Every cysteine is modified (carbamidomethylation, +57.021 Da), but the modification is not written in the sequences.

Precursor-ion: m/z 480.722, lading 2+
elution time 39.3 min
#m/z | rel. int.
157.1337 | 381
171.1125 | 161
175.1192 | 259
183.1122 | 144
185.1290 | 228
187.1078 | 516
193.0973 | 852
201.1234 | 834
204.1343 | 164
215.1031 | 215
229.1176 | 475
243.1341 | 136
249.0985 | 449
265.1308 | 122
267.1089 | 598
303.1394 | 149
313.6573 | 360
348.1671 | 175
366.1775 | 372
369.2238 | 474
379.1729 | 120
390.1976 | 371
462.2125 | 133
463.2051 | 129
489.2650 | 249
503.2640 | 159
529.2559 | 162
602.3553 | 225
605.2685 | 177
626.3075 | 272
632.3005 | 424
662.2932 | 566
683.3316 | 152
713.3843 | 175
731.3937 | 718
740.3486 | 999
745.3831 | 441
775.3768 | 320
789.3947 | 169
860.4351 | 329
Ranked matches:
1. GYGGPCPPR, 99%
PTMs: only the fixed ones
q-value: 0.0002
Species: Aquifex aeolicus
Residues whose order the peaks leave open: G1-Y2
Annotated peaks: y7 = 740.35, a2 = 193.10, y3 = 369.22, y5^2 = 313.66, y5 = 626.31, y1 = 175.12, y4 = 529.26, y6 = 683.33, y4^2 = 265.13

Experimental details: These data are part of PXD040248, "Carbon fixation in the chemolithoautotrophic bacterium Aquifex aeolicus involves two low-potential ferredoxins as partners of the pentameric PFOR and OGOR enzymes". The sample under study is from Aquifex aeolicus. Cells lysed, total soluble and membrane proteins solubilised in 5% SDS, trypsin digested on S-Trap micro columns; nano-LC C18 (EASY-spray) on Q Exactive Plus, top-10 data-dependent acquisition, Proteome Discoverer/Sequest search. Sample conditions: strain: VF5; material: cells; medium: SME mineral medium with thiosulfate under H2/CO2; time: late exponential phase; extract: total protein extract (5% SDS), S-Trap digestion. Digestion protease: trypsin. Fragmentation mode: HCD.